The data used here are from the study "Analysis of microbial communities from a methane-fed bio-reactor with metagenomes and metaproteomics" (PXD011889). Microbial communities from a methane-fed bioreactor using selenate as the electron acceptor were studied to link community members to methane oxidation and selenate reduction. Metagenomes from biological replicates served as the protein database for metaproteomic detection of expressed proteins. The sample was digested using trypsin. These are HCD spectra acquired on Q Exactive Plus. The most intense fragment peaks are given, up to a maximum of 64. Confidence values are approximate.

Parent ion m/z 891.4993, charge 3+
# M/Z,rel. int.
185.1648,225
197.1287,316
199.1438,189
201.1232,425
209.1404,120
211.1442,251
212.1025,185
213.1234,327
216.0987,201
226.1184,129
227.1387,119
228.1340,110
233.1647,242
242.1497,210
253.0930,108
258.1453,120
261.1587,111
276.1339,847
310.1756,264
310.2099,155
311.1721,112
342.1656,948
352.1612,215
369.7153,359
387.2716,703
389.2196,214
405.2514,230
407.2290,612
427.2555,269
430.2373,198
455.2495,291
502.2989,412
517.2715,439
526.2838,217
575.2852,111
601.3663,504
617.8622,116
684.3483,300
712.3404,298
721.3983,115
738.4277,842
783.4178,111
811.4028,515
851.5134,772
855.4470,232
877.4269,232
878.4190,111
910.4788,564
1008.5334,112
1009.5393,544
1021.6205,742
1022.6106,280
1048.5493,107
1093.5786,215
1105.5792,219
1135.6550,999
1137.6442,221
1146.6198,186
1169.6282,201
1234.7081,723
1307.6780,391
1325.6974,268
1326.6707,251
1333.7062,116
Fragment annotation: internal-VV = 199.14, internal-VT = 201.12, internal-GAS = 216.10, internal-QL = 242.15, internal-DH = 253.09, internal-VTG = 258.15, b2 = 276.13, internal-DHV = 352.16, y6(2+) = 369.72, y3 = 387.27, b3 = 389.22, internal-VDLV = 427.26, y4 = 502.30, b5 = 575.29, y5 = 601.37, y11(2+) = 617.86, a6 = 684.35, b6 = 712.34, y6-17 = 721.40, y6 = 738.43, a7 = 783.42, b7 = 811.40, y7 = 851.51, b8 = 910.48, b9 = 1009.54, y9 = 1021.62, b10-17 = 1093.58, y10 = 1135.66, y11 = 1234.71, b13-18 = 1307.68, b13 = 1325.70
Call: FQLADHVVVTGASLVNGLLHVDLVR
Reliability: 99%
Monoisotopic mass: 2671.4810 Da; Matched intensity: 61%; Backbone bonds with an ion: 16 of 24; Precursor neutral mass: 2671.476 Da; Order not shown by the fragments: F1-Q2, A4-D5, T10-S13, G17-L18, L23-R25